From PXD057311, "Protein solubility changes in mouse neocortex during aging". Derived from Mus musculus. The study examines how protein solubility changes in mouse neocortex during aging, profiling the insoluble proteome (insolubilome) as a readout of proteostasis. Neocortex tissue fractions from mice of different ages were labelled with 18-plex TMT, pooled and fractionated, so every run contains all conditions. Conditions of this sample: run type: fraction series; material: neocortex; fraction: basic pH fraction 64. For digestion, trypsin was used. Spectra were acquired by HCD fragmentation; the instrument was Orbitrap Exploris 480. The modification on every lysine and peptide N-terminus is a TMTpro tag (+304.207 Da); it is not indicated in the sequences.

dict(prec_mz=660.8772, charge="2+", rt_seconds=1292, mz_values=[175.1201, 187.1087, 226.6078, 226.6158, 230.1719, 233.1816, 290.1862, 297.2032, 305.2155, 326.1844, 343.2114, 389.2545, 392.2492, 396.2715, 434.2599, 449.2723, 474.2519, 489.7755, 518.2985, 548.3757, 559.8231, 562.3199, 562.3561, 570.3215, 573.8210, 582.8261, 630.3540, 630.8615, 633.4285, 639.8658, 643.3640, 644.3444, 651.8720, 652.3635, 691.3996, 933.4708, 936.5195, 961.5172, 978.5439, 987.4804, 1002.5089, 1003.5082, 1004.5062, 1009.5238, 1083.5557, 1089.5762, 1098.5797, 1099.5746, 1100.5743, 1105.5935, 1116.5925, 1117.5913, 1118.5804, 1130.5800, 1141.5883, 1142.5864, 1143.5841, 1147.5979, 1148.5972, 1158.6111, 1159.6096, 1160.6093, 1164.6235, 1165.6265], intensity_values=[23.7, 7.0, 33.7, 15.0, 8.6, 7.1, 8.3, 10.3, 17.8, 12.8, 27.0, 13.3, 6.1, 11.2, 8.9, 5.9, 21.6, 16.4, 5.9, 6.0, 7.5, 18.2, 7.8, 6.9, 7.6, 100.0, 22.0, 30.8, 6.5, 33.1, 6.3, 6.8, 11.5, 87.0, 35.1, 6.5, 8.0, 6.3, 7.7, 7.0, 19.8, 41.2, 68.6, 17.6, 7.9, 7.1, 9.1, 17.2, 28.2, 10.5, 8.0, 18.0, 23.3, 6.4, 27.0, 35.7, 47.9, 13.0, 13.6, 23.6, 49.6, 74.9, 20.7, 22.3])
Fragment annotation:
652.3635 → precursor-NH3++
691.3996 → b4
343.2114 → y3
175.1201 → y1
630.3540 → y5
305.2155 → tag ion
489.7755 → b6++
326.1844 → y3-NH3
651.8720 → precursor-H2O++
562.3561 → b3
978.5439 → b6
573.8210 → b8++
961.5172 → b6-NH3
392.2492 → b1
449.2723 → b2
Proposed sequence: SGLEMRPAR (0.98)
PTMs: only the fixed ones
Monoisotopic mass: 1319.7304 Da
Precursor mass error: +7.1 ppm
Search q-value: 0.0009
Source protein: Sorbin and SH3 domain-containing protein 1 (Sorbs1, Q62417)
Residues: 1047-1055
Taxon: Mus musculus
Stretches of unproven order: M5-R6, P7-A8